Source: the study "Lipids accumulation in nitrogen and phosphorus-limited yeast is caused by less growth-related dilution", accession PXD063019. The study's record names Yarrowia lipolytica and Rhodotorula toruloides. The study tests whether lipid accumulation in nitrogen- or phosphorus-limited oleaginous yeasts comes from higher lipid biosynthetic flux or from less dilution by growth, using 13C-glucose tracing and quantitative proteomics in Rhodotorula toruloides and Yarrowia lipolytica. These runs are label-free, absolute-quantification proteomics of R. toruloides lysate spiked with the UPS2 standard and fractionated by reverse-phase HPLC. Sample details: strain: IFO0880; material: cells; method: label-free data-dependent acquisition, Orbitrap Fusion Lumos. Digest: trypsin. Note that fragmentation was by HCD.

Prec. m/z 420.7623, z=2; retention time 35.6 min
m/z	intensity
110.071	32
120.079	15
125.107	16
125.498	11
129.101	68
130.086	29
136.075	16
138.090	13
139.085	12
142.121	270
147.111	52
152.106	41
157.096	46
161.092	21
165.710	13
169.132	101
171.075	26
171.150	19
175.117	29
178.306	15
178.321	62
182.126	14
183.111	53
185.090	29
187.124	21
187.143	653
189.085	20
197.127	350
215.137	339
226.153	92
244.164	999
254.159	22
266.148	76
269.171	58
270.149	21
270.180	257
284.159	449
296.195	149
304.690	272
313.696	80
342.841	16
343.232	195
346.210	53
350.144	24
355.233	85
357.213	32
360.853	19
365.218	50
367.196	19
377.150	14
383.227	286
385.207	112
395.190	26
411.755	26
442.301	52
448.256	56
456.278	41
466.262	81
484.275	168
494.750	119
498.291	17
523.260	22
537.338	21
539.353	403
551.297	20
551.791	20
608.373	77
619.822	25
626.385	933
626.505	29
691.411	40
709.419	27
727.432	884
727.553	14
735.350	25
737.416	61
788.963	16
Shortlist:
1. ITSPVVPK [confident]
Modifications: none
Precursor error: -1.9 ppm
Cleavages seen: 7 of 7
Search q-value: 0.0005
Protein match: Phosphatidylserine decarboxylase proenzyme 2 (PSD2, A0A2S9ZWU2)
Species: Rhodotorula toruloides
Precursor neutral mass: 839.510 Da
Residues whose order the peaks leave open: none
What each peak is: {"y1": 147.11, "y2": 244.16, "y3": 343.23, "y4": 442.30, "y5": 539.35, "y5 2+": 270.18, "y6": 626.39, "y6 2+": 313.70, "y7": 727.43, "b2": 215.14, "b5": 498.29, "y1-H2O": 129.10, "y1-NH3": 130.09, "y2-H2O": 226.15, "y6-H2O": 608.37, "y6-H2O 2+": 304.69, "y7-H2O": 709.42, "b2-H2O": 197.13, "b3-H2O": 284.16, "a2": 187.14, "precursor-H2O 2+": 411.76, "int(SP-CO)": 157.10, "int(TS-CO)": 161.09, "int(TS-H2O)": 171.08, "int(SP)": 185.09, "int(TS)": 189.09, "int(PVV)": 296.20, "int(SPVV)": 383.23, "int(TSPV)": 385.21}